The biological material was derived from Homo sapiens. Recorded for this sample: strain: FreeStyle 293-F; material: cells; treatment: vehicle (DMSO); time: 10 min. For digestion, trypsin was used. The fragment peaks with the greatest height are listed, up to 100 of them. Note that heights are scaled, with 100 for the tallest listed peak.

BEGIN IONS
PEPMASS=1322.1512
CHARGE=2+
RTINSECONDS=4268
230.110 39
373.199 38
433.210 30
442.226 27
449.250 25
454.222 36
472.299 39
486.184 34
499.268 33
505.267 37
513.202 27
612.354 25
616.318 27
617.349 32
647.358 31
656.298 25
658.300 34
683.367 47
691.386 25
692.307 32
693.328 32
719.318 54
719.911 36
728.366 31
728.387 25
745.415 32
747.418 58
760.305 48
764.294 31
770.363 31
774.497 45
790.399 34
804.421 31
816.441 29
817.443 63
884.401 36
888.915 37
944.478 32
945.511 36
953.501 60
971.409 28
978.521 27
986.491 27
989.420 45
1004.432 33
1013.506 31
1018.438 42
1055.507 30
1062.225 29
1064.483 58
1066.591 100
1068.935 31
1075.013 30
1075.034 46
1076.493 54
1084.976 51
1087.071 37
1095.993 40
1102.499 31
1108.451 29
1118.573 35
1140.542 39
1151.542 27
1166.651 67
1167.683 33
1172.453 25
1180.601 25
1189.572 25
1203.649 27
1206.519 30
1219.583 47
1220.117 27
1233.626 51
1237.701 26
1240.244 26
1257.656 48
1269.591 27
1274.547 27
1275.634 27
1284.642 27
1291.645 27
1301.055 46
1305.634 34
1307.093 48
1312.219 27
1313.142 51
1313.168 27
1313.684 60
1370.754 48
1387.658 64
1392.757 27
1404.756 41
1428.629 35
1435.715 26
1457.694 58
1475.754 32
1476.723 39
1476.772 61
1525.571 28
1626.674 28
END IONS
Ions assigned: nothing assigned
Best candidate: no peptide assigned
Observed mass: 2642.288 Da